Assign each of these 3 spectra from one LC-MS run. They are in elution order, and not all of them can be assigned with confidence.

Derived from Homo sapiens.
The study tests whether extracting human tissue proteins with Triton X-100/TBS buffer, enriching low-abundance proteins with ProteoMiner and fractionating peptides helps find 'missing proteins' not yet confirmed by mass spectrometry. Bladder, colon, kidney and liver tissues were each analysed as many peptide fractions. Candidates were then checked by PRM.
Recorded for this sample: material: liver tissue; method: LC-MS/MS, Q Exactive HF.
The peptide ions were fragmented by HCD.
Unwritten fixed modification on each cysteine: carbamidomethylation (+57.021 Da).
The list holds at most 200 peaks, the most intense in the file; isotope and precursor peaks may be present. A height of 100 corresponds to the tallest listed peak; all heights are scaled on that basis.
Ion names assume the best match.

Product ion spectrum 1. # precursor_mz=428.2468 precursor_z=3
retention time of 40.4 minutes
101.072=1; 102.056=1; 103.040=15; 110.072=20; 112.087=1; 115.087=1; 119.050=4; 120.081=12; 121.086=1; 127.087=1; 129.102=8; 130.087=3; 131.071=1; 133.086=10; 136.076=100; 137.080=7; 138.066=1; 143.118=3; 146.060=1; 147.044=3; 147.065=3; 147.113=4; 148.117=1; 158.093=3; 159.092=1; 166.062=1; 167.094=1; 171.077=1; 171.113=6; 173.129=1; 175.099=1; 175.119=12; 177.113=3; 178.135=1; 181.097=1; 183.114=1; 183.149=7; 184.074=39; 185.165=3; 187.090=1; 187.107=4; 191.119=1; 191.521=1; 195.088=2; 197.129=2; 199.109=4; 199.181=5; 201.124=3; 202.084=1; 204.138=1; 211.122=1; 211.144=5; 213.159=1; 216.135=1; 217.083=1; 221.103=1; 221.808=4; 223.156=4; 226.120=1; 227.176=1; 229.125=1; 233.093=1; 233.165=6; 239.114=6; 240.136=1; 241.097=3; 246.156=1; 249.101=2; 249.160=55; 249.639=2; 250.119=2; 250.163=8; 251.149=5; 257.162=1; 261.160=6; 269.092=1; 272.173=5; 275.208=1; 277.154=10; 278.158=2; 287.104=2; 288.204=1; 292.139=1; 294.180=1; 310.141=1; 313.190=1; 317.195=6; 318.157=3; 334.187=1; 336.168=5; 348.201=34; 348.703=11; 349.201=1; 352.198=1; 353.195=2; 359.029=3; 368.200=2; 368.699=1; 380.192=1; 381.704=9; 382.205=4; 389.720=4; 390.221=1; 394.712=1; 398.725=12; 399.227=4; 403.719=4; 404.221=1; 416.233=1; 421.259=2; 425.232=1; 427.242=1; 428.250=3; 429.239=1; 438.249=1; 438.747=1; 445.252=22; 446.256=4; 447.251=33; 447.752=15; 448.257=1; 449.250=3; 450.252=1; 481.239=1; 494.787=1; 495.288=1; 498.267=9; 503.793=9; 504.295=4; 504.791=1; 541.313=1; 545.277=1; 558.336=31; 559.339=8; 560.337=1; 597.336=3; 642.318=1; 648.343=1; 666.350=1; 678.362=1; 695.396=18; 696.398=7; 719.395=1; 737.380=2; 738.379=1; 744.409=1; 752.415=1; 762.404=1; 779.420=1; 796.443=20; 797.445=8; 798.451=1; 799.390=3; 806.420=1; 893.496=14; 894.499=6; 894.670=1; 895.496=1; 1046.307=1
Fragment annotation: 136.08 -> Y immonium; 249.16 -> a2; 348.20 -> y6^2; 447.25 -> y8^2; 558.34 -> y5; 445.25 -> y4; 796.44 -> y7; 110.07 -> H immonium; 695.40 -> y6; 447.75 -> y8^2 13C; 893.50 -> y8; 398.73 -> y7^2; 175.12 -> y1; 348.70 -> y6^2 13C; 277.15 -> b2; 503.79 -> y9^2; 250.16 -> a2 13C; 797.45 -> y7 13C; 559.34 -> y5 13C; 183.15 -> int LP-28; 137.08 -> Y immonium 13C; 696.40 -> y6 13C; 239.11 -> int TH; 171.11 -> int PT-28; 317.20 -> y3; 894.50 -> y8 13C; 199.18 -> int IL-28; 336.17 -> int PTH; 251.15 -> int HI; 211.14 -> int LP; 223.16 -> int HI-28; 446.26 -> y4 13C; 399.23 -> y7^2 13C; 199.11 -> int PT; 389.72 -> y7-18^2; 504.30 -> y9^2 13C; 318.16 -> int PTH-18; 449.25 -> int LPTH; 158.09 -> y1-17; 428.25 -> precursor^3; 278.16 -> b2 13C; 349.20 -> y6^2 13C2; 221.10 -> int TH-18; 181.10 -> int PT-18; 390.22 -> y7-18^2 13C; 246.16 -> y2; 438.25 -> y8-18^2; 448.26 -> y8^2 13C2; 678.36 -> y6-17; 438.75 -> y8-18^2 13C; 227.18 -> int IL; 101.07 -> Q immonium; 352.20 -> int THI; 798.45 -> y7 13C2; 313.19 -> int IQA; 779.42 -> y7-17; 427.24 -> y4-18; 895.50 -> y8 13C2; 648.34 -> int PTHIQA; 494.79 -> y9-18^2; 112.09 -> R-17 immonium; 334.19 -> int THI-18; 450.25 -> int LPTH 13C; 495.29 -> y9-18^2 13C; 541.31 -> y5-17; 560.34 -> y5 13C2
Sequence: YILPTHIQAAR
Probability: 99%
Mods: none; Precursor error: -0.6 ppm; Intensity explained: 70%; Bond coverage: 9 of 10

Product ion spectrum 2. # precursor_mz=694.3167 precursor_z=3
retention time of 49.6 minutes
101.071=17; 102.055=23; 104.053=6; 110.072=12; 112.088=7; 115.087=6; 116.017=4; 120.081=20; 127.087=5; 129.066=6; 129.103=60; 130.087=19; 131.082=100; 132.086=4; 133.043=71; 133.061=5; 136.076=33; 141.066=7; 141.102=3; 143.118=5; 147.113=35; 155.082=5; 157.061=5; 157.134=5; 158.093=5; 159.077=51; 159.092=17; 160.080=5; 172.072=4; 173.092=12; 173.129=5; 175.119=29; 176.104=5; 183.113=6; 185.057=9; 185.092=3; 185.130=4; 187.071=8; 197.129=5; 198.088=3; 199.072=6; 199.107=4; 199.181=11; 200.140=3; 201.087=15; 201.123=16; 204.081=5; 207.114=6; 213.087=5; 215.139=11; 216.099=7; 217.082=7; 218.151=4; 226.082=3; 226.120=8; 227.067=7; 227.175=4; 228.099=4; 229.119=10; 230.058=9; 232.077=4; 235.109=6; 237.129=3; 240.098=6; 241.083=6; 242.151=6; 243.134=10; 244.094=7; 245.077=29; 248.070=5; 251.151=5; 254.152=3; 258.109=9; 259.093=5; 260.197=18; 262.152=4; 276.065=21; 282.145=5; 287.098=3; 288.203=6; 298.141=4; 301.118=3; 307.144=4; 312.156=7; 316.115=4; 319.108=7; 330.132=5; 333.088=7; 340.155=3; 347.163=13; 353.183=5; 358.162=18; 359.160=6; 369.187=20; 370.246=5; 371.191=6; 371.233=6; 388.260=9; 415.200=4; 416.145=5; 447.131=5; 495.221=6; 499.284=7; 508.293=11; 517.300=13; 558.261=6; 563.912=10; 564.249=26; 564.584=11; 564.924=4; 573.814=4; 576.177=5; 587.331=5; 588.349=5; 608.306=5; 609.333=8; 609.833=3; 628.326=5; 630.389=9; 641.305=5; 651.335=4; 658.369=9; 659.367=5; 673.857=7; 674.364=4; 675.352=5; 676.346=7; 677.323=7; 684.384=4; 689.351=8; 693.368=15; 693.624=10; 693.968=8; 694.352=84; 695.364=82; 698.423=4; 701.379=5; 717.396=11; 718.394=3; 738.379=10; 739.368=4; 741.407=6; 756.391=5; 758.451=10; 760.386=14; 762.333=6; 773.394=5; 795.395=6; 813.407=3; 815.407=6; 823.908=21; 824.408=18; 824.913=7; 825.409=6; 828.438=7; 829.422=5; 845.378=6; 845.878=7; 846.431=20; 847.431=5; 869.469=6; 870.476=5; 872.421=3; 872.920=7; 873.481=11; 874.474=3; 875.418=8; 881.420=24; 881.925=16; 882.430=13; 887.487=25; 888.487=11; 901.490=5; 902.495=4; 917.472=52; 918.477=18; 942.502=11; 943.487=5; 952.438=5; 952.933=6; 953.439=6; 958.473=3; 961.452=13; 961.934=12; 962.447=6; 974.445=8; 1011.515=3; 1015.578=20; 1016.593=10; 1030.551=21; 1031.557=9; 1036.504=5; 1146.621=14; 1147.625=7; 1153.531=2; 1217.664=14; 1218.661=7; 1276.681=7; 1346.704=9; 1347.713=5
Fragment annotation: 131.08 -> a2; 133.04 -> C(cam) immonium; 129.10 -> y1-18; 159.08 -> b2; 147.11 -> y1; 887.49 -> y7; 881.42 -> y15^2; 102.06 -> E immonium; 823.91 -> y14^2; 1015.58 -> y8; 130.09 -> y1-17; 824.41 -> y14^2 13C; 260.20 -> y2; 101.07 -> Q immonium; 881.93 -> y15^2 13C; 1217.66 -> y10; 1146.62 -> y9; 517.30 -> y4; 961.45 -> y16^2; 882.43 -> y15^2 13C2; 508.29 -> y8^2; 888.49 -> y7 13C; 758.45 -> y6; 738.38 -> y12^2; 630.39 -> y5; 388.26 -> y3; 1346.70 -> y11; 609.33 -> y10^2; 141.07 -> b2-18; 872.92 -> y15-17^2; 824.91 -> y14^2 13C2; 333.09 -> int CDG; 673.86 -> y11^2; 1147.63 -> y9 13C; 1218.66 -> y10 13C; 499.28 -> y4-18; 319.11 -> b3; 371.19 -> int EQL; 741.41 -> y6-17; 869.47 -> y7-18; 371.23 -> y3-17; 815.41 -> y14-17^2; 953.44 -> y16-18^2 13C2; 952.93 -> y16-18^2 13C; 825.41 -> y14^2 13C3; 104.05 -> M immonium; 795.40 -> y13^2; 416.15 -> int DGNE; 330.13 -> int EEA; 870.48 -> y7-18 13C; 370.25 -> y3-18; 353.18 -> int EQL-18; 952.44 -> y16-18^2; 160.08 -> b2 13C; 447.13 -> int CDGN; 1347.71 -> y11 13C; 573.81 -> y9^2; 674.36 -> y11^2 13C; 132.09 -> a2 13C; 301.12 -> int GNE; 872.42 -> y15-18^2; 609.83 -> y10^2 13C; 287.10 -> int DGN
Sequence: SACDGNEEAMKEQLEQLK with an M+1 precursor
Probability: 90%
Mods: only the fixed ones; Intensity explained: 40%; Bond coverage: 16 of 17

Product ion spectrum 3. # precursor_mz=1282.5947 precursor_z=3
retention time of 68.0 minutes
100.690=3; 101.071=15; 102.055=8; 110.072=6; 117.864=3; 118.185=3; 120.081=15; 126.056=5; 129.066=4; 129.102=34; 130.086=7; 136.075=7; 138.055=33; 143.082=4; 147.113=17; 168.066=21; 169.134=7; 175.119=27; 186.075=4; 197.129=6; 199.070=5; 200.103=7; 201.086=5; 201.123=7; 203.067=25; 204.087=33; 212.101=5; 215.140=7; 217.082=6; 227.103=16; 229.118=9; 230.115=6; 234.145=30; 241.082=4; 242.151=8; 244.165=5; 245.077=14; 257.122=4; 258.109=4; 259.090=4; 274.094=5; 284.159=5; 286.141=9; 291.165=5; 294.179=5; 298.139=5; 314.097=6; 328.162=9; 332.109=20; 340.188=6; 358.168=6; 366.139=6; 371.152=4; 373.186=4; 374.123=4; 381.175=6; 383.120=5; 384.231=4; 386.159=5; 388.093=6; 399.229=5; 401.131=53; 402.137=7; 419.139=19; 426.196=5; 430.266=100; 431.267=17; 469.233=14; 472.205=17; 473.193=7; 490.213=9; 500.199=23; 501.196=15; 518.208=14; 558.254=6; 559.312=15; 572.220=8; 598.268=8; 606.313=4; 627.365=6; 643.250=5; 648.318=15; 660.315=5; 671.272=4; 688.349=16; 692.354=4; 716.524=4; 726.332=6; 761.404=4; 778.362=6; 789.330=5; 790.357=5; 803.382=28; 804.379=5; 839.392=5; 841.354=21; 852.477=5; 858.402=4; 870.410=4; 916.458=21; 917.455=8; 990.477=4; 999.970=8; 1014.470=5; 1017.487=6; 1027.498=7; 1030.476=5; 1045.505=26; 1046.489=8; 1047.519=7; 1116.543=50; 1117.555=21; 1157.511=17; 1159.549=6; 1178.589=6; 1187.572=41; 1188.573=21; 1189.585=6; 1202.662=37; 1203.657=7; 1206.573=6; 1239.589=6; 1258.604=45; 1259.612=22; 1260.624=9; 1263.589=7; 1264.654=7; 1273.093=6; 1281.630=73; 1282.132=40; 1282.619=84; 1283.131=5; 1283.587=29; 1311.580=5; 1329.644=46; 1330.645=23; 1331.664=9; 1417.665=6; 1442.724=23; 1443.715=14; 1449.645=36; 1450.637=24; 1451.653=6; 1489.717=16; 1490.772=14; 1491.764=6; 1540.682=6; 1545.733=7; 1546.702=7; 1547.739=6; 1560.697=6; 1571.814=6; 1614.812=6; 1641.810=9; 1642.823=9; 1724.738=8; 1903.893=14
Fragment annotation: 430.27 -> y4; 401.13 -> b4-18; 1116.54 -> y10; 1329.64 -> y13; 1258.60 -> y12; 1187.57 -> y11; 129.10 -> y1-18; 234.15 -> y2; 803.38 -> y7; 1045.51 -> y9; 203.07 -> b2; 500.20 -> b5-18; 1442.72 -> y14; 1330.65 -> y13 13C; 1259.61 -> y12 13C; 916.46 -> y8; 1188.57 -> y11 13C; 1117.56 -> y10 13C; 332.11 -> b3; 419.14 -> b4; 431.27 -> y4 13C; 147.11 -> y1; 227.10 -> int PE; 688.35 -> y6; 101.07 -> Q immonium; 559.31 -> y5; 1443.72 -> y14 13C; 518.21 -> b5; 245.08 -> int DE; 328.16 -> int QQA; 229.12 -> int ID; 1642.82 -> y16 13C; 1641.81 -> y16; 490.21 -> a5; 1260.62 -> y12 13C2; 242.15 -> int QL; 598.27 -> int PELEE; 102.06 -> E immonium; 917.46 -> y8 13C; 200.10 -> int QA; 201.12 -> int ID-28; 130.09 -> y1-17; 1027.50 -> y9-18; 402.14 -> b4-18 13C; 169.13 -> int VP-28; 217.08 -> int ES; 314.10 -> b3-18; 197.13 -> int VP; 230.12 -> int TQ; 726.33 -> int PELEEQ; 1189.59 -> y11 13C2; 340.19 -> int PEL; 804.38 -> y7 13C; 284.16 -> int SVP; 839.39 -> b8-18; 201.09 -> int AE; 212.10 -> int TQ-18; 199.07 -> int ES-18; 257.12 -> int QQ; 241.08 -> int EE-18; 258.11 -> int EQ; 143.08 -> int AA; 259.09 -> int EE
Sequence: SDESVPELEEQDSTQATTQQAQLAAAAEIDEEPVSK with an M+1 precursor
Probability: 65%
Other candidates: SDESVPELEEQDSTQATTQ(+0.98)QAQLAAAAEIDEEPVSK, 5%; SDESVPELEEQ(+0.98)DSTQATTQQAQLAAAAEIDEEPVSK, 5%; SDESVPELEEQDSTQ(+0.98)ATTQQAQLAAAAEIDEEPVSK, 5%